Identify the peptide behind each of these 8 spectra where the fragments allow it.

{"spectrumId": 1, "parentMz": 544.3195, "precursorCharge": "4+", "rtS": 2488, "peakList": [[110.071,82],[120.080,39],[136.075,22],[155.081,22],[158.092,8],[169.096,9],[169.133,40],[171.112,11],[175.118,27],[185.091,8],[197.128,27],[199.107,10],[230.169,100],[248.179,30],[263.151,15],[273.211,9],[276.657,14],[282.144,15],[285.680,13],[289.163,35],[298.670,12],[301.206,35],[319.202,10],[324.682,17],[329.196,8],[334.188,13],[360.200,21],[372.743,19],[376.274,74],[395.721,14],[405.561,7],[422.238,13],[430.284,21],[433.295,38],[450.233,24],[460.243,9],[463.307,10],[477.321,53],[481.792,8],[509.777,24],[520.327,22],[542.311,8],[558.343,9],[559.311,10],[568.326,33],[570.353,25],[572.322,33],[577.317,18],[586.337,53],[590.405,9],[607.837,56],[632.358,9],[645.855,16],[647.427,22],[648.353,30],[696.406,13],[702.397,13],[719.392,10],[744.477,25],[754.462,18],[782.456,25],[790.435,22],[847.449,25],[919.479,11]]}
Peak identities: 376.274 = y1+, 477.321 = y2+, 590.405 = y3+, 647.427 = y4+, 744.477 = y5+, 372.743 = y5++, 696.406 = y12++, 301.206 = b1+, 586.337 = b4+, 782.456 = b6+, 568.326 = b4-H2O+, 273.211 = a1+, 558.343 = a4+, 754.462 = a6+, 282.144 = int PPS, 450.233 = int PPSPA, 230.169 = tag ion
ID: (tmt)-APSTPVPPSPAPTPGLTK(tmt) selected as M+1 - fairly confident, 90%
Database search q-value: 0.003
Residues whose order the peaks leave open: P2-T4, P5-V6, P7-T13

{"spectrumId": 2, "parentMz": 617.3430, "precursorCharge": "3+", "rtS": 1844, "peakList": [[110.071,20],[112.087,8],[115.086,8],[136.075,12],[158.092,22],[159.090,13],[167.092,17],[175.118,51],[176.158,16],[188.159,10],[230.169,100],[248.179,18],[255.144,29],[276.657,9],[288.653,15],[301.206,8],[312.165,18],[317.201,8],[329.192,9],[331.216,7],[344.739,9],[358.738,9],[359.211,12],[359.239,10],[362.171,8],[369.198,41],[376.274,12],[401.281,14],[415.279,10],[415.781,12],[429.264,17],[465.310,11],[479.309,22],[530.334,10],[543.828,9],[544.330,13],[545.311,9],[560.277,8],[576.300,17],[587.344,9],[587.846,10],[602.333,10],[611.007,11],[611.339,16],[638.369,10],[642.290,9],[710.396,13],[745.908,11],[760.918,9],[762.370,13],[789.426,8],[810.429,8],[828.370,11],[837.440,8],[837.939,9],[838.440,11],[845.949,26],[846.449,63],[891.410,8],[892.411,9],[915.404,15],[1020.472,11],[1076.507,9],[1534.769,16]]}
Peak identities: 175.118 = y1+, 329.192 = y3+, 762.370 = y8+, 891.410 = y9+, 359.211 = b1+, 358.738 = b2++, 415.279 = b3++, 479.309 = b4++, 543.828 = b5++, 587.344 = b6++, 158.092 = y1-NH3+, 255.144 = y2-NH3+, 312.165 = y3-NH3+, 331.216 = a1+, 611.007 = precursor-NH3+++, 112.087 = Imm-R-NH3, 230.169 = tag ion, 359.239 = b2++ 13C, 415.781 = b3++ 13C, 544.330 = b5++ 13C, 587.846 = b6++ 13C, 611.339 = precursor-NH3+++ 13C, 892.411 = y9+ 13C
ID: (tmt)-EK(tmt)LQESTSGTGPR selected as M+2 - confident, 99%
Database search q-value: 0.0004
Residues whose order the peaks leave open: T7-T10, G11-P12

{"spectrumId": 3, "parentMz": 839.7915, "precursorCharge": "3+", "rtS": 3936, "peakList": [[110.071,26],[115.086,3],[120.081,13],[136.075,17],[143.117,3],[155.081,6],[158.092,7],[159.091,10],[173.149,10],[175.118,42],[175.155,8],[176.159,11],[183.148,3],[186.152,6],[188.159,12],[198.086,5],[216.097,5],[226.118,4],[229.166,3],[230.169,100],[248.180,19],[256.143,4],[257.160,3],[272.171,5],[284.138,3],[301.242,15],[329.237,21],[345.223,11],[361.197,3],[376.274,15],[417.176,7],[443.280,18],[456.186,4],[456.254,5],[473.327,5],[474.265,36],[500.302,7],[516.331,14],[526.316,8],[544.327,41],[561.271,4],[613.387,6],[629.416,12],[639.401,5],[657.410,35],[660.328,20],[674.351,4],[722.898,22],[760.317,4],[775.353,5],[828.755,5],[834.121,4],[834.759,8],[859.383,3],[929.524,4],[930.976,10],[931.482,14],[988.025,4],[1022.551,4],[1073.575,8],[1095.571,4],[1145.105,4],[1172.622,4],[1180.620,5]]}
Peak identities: 175.118 = y1+, 345.223 = y3+, 474.265 = y4+, 660.328 = y6+, 722.898 = y11++, 930.976 = y15++, 329.237 = b1+, 443.280 = b2+, 544.327 = b3+, 657.410 = b4+, 1073.575 = b8+, 929.524 = b13++, 1022.551 = b15++, 158.092 = y1-NH3+, 257.160 = y2-NH3+, 456.254 = y4-H2O+, 526.316 = b3-H2O+, 639.401 = b4-H2O+, 301.242 = a1+, 516.331 = a3+, 629.416 = a4+, 834.121 = precursor-NH3+++, 155.081 = int PG, 198.086 = int NT-H2O, 216.097 = int NT, 417.176 = int PGFD, 120.081 = Imm-F, 230.169 = tag ion, 931.482 = y15++ 13C
ID: (tmt)-VNTIPGFDGVVK(tmt)D(cam)ADEAVR - doubtful, 35%

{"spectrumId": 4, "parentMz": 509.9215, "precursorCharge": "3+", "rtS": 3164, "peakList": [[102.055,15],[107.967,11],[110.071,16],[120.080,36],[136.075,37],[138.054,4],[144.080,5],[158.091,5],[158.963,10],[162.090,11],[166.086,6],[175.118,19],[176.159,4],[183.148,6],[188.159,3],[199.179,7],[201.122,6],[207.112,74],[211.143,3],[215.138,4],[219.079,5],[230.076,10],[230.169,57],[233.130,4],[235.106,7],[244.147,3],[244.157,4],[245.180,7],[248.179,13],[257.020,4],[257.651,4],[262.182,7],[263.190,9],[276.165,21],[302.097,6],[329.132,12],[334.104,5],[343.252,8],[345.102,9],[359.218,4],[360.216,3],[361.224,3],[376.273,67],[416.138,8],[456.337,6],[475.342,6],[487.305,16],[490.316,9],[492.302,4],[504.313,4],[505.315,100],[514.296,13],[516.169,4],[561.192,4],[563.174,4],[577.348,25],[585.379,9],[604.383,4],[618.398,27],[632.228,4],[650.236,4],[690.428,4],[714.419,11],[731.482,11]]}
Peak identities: 175.118 = y1+, 276.165 = y2+, 343.252 = b1+, 456.337 = b2+, 585.379 = b3+, 714.419 = b4+, 158.091 = y1-NH3+, 102.055 = Imm-E, 136.075 = Imm-Y, 230.169 = tag ion
ID: (tmt)-LLEEYSGDDTR selected as M+1 - tentative, 50%

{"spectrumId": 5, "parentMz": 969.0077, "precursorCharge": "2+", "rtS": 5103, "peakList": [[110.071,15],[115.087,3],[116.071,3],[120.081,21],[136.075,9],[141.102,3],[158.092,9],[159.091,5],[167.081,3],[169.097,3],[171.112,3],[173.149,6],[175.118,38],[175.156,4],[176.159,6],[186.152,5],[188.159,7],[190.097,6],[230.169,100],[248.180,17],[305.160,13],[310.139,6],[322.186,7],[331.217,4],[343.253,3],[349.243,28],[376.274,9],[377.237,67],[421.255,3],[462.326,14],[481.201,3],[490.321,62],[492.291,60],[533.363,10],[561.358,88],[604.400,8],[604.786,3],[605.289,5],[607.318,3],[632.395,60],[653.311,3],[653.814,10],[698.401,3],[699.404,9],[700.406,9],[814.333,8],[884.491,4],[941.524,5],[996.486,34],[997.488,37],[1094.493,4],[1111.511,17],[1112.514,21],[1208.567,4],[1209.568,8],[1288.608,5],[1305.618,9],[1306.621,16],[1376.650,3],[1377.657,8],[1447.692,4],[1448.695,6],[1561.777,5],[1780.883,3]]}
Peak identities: 175.118 = y1+, 322.186 = y2+, 421.255 = y3+, 492.291 = y4+, 607.318 = y5+, 996.486 = y9+, 1111.511 = y10+, 1208.567 = y11+, 604.786 = y11++, 1305.618 = y12+, 653.311 = y12++, 1376.650 = y13+, 1447.692 = y14+, 377.237 = b1+, 490.321 = b2+, 561.358 = b3+, 632.395 = b4+, 941.524 = b7+, 158.092 = y1-NH3+, 305.160 = y2-NH3+, 1094.493 = y10-NH3+, 349.243 = a1+, 462.326 = a2+, 533.363 = a3+, 604.400 = a4+, 141.102 = int AP-CO, 169.097 = int AP, 171.112 = int AV, 310.139 = int PPN(deam), 481.201 = int PPN(deam)GN, 120.081 = Imm-F, 230.169 = tag ion, 997.488 = y9+ 13C, 1112.514 = y10+ 13C, 1448.695 = y14+ 13C
ID: (tmt)-FLAAPPN(deam)GNFADAVFR - confident, 99%
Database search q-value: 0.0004
Residues whose order the peaks leave open: G8-A11

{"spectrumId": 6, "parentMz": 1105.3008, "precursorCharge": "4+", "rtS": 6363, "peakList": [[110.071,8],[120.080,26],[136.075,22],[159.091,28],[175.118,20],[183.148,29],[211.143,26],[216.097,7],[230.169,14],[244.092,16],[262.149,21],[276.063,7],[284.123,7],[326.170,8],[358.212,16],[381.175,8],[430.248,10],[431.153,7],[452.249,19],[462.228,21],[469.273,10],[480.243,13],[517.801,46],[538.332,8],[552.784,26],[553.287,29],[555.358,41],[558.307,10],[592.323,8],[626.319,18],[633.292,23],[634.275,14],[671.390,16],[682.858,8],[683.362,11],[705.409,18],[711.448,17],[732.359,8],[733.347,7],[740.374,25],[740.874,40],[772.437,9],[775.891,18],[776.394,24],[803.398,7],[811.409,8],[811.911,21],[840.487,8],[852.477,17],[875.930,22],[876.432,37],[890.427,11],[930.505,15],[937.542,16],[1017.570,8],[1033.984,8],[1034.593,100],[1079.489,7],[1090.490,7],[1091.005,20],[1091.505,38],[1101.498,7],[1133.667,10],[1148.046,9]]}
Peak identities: 175.118 = y1+, 555.358 = y5+, 711.448 = y7+, 840.487 = y8+, 937.542 = y9+, 469.273 = y9++, 1034.593 = y10+, 517.801 = y10++, 1133.667 = y11+, 592.323 = b3+, 705.409 = b4+, 852.477 = b5+, 552.784 = b7++, 626.319 = b8++, 682.858 = b9++, 740.374 = b10++, 775.891 = b11++, 811.409 = b12++, 875.930 = b13++, 1091.005 = b16++, 538.332 = y5-NH3+, 1017.570 = y10-NH3+, 183.148 = int PL-CO, 211.143 = int PL, 216.097 = int NE-CO, 244.092 = int NE, 276.063 = int C(cam)D, 284.123 = int PEG, 326.170 = int DPL, 358.212 = int PLF, 381.175 = int PPEG, 431.153 = int WED, 480.243 = int PPEGV, 110.071 = Imm-H, 120.080 = Imm-F, 136.075 = Imm-Y, 159.091 = Imm-W, 230.169 = tag ion, 553.287 = b7++ 13C, 683.362 = b9++ 13C, 740.874 = b10++ 13C, 776.394 = b11++ 13C, 811.911 = b12++ 13C, 876.432 = b13++ 13C, 1091.505 = b16++ 13C
ID: (tmt)-YQALFHDFIDAAEWEDIINEC(cam)DPLFVPPEGVPLGLR selected as M+3 - fairly confident, 90%; alternatively (tmt)-YQALFHDFIDAAEWEDIIN(deam)EC(cam)DPLFVPPEGVPLGLR selected as M+2 - doubtful, 10%
Deamidation and a 13C precursor both add about 1 Da.
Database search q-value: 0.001
Residues whose order the peaks leave open: Y1-A3, H6-D7, W14-D16, I17-F25, G30-V31, P32-L35

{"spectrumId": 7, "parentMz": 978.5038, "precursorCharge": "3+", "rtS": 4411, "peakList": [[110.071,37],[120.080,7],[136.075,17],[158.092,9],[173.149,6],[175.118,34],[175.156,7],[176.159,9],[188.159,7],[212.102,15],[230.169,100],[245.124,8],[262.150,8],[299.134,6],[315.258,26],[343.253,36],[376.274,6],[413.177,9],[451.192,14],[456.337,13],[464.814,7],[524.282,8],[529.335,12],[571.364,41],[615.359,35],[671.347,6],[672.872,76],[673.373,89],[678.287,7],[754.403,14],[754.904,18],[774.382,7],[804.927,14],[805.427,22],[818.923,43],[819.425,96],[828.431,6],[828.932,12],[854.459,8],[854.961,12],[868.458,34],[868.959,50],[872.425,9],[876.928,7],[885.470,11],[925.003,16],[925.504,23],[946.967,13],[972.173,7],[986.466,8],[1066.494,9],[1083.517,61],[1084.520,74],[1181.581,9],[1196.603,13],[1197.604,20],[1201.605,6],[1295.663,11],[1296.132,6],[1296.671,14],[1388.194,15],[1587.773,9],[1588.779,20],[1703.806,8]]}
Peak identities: 175.118 = y1+, 262.150 = y2+, 524.282 = y4+, 671.347 = y5+, 872.425 = y7+, 986.466 = y8+, 1083.517 = y9+, 1196.603 = y10+, 1295.663 = y11+, 1587.773 = y13+, 343.253 = b1+, 456.337 = b2+, 571.364 = b3+, 464.814 = b4++, 529.335 = b5++, 615.359 = b7++, 672.872 = b8++, 754.403 = b9++, 818.923 = b10++, 868.458 = b11++, 925.003 = b12++, 158.092 = y1-NH3+, 245.124 = y2-NH3+, 1066.494 = y9-NH3+, 315.258 = a1+, 212.102 = int PN, 299.134 = int PNS, 413.177 = int PNSN, 120.080 = Imm-F, 136.075 = Imm-Y, 230.169 = tag ion, 673.373 = b8++ 13C, 754.904 = b9++ 13C, 819.425 = b10++ 13C, 868.959 = b11++ 13C, 925.504 = b12++ 13C, 1084.520 = y9+ 13C, 1197.604 = y10+ 13C, 1296.671 = y11+ 13C, 1588.779 = y13+ 13C
ID: (tmt)-IIDK(tmt)EGDDYEVLPNSNFYVSR selected as M+2 - confident, 99%
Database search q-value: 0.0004
Residues whose order the peaks leave open: G6-D7, S15-N16, Y18-V19

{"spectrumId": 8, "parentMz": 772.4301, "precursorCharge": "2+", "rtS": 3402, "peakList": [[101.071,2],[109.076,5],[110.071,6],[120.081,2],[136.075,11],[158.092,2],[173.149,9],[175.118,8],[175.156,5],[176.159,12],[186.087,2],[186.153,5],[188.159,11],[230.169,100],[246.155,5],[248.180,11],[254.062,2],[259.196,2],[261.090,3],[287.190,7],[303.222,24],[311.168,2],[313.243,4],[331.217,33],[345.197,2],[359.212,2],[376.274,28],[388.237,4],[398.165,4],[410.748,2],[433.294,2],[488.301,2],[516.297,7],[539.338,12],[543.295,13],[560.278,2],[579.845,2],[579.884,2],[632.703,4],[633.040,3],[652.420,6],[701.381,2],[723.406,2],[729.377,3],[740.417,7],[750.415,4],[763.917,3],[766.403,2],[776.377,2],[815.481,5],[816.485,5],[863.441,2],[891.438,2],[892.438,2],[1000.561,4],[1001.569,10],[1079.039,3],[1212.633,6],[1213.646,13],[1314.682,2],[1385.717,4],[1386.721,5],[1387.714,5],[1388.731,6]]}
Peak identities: 376.274 = y1+, 539.338 = y2+, 652.420 = y3+, 815.481 = y4+, 1000.561 = y6+, 1212.633 = y8+, 331.217 = b1+, 543.295 = b3+, 891.438 = b6+, 303.222 = a1+, 863.441 = a6+, 398.165 = int PDGQ, 101.071 = Imm-Q, 136.075 = Imm-Y, 230.169 = tag ion, 816.485 = y4+ 13C, 892.438 = b6+ 13C, 1001.569 = y6+ 13C, 1213.646 = y8+ 13C
ID: (tmt)-TPDGQYLYK(tmt) selected as M+1 - confident, 99%
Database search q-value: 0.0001
Residues whose order the peaks leave open: P2-D3, G4-Q5

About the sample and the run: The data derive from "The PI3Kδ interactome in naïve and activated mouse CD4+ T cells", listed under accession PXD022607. The sample was prepared from Mus musculus. The proteins underwent trypsin digestion. The instrument was Q Exactive Plus, and the fragmentation method was HCD.